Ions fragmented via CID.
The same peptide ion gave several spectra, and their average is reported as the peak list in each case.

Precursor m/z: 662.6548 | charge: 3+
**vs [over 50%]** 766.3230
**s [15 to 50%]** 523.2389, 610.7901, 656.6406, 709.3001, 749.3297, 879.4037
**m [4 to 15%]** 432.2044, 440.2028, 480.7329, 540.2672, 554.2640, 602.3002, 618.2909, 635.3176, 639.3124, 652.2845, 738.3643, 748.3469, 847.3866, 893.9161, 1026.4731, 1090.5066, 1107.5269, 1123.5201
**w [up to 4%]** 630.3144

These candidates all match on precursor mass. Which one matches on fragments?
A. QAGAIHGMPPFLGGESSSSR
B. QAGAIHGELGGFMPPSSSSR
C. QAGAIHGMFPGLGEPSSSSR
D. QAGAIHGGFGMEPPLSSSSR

A, that is, QAGAIHGMPPFLGGESSSSR. Looking at matched b and y ions, we get 16 for A, 3 for B, 5 for C and 4 for D.

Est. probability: 0.99
Explained peaks:
523.24  y5
652.28  y6
709.30  y7
766.32  y8
879.40  y9
440.20  y9^2+
1026.47  y10
1123.52  y11
610.79  y12^2+
893.92  y18^2+
635.32  b7
432.20  b9^2+
480.73  b10^2+
1107.53  b11
554.26  b11^2+
639.31  b13^2+
618.29  b7-NH3
748.35  b8-H2O
749.33  b8-NH3
1090.51  b11-NH3
602.30  b12-NH3^2+
630.31  b13-H2O^2+
656.64  precursor-H2O^3+